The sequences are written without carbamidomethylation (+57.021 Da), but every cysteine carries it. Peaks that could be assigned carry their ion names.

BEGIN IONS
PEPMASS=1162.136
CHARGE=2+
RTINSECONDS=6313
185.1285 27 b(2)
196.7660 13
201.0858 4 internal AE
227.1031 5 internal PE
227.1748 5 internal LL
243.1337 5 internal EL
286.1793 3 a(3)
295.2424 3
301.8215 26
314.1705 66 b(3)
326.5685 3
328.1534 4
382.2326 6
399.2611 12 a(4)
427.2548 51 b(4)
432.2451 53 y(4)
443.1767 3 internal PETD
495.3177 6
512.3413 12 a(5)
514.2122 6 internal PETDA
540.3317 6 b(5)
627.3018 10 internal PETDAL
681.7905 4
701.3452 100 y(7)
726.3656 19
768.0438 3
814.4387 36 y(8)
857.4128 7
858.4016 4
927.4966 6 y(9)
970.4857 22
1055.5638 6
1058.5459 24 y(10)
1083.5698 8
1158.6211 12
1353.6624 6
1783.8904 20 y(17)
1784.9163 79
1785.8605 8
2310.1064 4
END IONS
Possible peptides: {"LAELLPETDALVMILPGDPSTK": "90%"}
Molecular formula: C104H175N23O34S | Matched intensity: 65% | Bonds covered: 9 of 21 | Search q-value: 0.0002 | Precursor neutral mass: 2322.257 Da | Order not fixed by the main ion series: L1-A2, P6-V12, P16-D18, P19-K22

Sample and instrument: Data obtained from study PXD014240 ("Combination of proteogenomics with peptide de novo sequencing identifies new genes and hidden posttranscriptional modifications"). Source organism: Sordaria macrospora. Recorded for this sample: strain: R19027 (wild type); genotype: wild type; genome: PRJNA391581; material: mycelium; time: 7 days; medium: BMM liquid medium; method: trypsin digestion, pH 8. The peptides result from digestion with trypsin.